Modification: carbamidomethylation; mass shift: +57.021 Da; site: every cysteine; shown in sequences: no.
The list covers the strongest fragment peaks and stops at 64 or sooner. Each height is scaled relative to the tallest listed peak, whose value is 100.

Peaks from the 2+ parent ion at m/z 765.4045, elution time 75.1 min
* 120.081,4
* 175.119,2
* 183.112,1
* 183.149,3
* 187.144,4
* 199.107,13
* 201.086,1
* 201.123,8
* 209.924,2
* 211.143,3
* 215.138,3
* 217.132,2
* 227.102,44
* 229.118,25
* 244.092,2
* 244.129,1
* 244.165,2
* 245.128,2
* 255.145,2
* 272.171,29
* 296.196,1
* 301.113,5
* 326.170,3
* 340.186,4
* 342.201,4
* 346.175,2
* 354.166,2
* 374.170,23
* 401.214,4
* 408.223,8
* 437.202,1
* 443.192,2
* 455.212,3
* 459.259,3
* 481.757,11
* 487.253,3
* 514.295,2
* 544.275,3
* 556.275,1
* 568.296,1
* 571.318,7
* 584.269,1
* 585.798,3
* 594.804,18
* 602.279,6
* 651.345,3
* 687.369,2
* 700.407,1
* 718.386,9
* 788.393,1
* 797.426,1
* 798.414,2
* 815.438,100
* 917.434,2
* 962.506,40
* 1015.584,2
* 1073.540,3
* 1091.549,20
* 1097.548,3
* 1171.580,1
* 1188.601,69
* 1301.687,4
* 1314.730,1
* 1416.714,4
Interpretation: IDLPEFPFGLEPR
Est. probability: 99%
Modifications: none
Monoisotopic mass: 1528.7926 Da
Error: +1.2 ppm
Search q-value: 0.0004
Source protein: Betaine--homocysteine S-methyltransferase 1-like (LOC116294619, A0A6P8HSE7)
Termini: one end was not made by the enzyme
Annotated peaks:
120.081 → imm. F
175.119 → y1
183.149 → int LP-28
199.107 → int PE-28
201.123 → a2
211.143 → int LP
217.132 → int FP-28
227.102 → int PE
229.118 → b2
245.128 → int FP
255.145 → y2-17
272.171 → y2
326.170 → int DLP
340.186 → int LPE
342.201 → b3
374.170 → int PEF
401.214 → y3
408.223 → y7^2+
455.212 → int DLPE
481.757 → y8^2+
487.253 → int LPEF
514.295 → y4
544.275 → int PFGLE
568.296 → b5
571.318 → y5
585.798 → y10-18^2+
594.804 → y10^2+
651.345 → y11^2+
718.386 → y6
797.426 → y7-18
798.414 → y7-17
815.438 → y7
962.506 → y8
1073.540 → y9-18
1091.549 → y9
1171.580 → y10-17
1188.601 → y10
1301.687 → y11
1416.714 → y12

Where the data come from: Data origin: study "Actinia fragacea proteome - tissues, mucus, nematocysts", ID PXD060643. Organism: Actinia fragacea. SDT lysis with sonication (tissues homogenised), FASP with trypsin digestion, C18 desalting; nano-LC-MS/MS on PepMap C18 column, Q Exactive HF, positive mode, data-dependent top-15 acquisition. The sample: extract: SDT buffer protein extract, trypsin digest. Proteins were digested with trypsin. Spectra were acquired on Q Exactive HF.